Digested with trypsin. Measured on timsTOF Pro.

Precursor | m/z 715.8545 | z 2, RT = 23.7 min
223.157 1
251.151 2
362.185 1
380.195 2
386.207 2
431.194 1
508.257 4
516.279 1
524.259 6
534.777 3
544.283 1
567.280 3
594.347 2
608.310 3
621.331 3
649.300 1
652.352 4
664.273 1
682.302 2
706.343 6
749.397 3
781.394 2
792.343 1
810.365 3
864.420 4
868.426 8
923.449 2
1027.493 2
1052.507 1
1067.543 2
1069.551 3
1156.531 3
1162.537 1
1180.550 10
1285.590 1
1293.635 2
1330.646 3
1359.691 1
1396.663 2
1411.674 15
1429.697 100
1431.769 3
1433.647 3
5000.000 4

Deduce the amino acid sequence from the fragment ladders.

Charge 2+ and m/z 715.8545 put the neutral mass of the precursor at 1429.694 Da.

Take water plus a proton (19.018) as the start and read the y series from the C-terminus:
y? 567.280: +548.262 = a gap of unknown composition
y? 682.302: +115.022 = D
y? 810.365: +128.063 = Q
y? 923.449: +113.084 = L/I
y? 1180.550: +257.101 = possibly A + W, or C(+57.02) + P, or E + Q
y? 1293.635: +113.085 = L/I
Step from the last y ion to MH+: 137.07 = H

b ladder, read from the N-terminal end, beginning with a proton (1.007):
b2 251.151: +250.144 = possibly H + L/I
b3 380.195: +129.044 = E
b4 508.257: +128.062 = Q
b5 621.331: +113.074 = L/I
b6 749.397: +128.066 = Q
b7 864.420: +115.023 = D
b8 1027.493: +163.073 = Y
b9 1156.531: +129.038 = E
From: last b ion; to: whole peptide (MH+ - H2O); difference: 256.16 = possibly K + Q

From these steps alone: HLEQLQDYE(256.16 Da). L = Leu or Ile.

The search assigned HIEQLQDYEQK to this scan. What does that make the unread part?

256.16 = QK (calculated 256.154)
Calculated mass 1429.684 Da; observed 1429.694 Da.

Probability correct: 99%
Peak labels: 223.16 -> a2, 251.15 -> b2, 362.19 -> b3-H2O, 380.20 -> b3, 386.21 -> y3-H2O, 508.26 -> b4, 567.28 -> y4, 621.33 -> b5, 682.30 -> y5, 749.40 -> b6, 810.37 -> y6, 864.42 -> b7, 923.45 -> y7, 1027.49 -> b8, 1156.53 -> b9, 1162.54 -> y9-H2O, 1180.55 -> y9, 1293.64 -> y10
Further peaks fit a co-eluting peptide: VDFSITDKPHDR, charge 2, m/z 715.36; its peaks: 524.26 -> y4, 652.35 -> y5, 868.43 -> y7, 1330.65 -> y11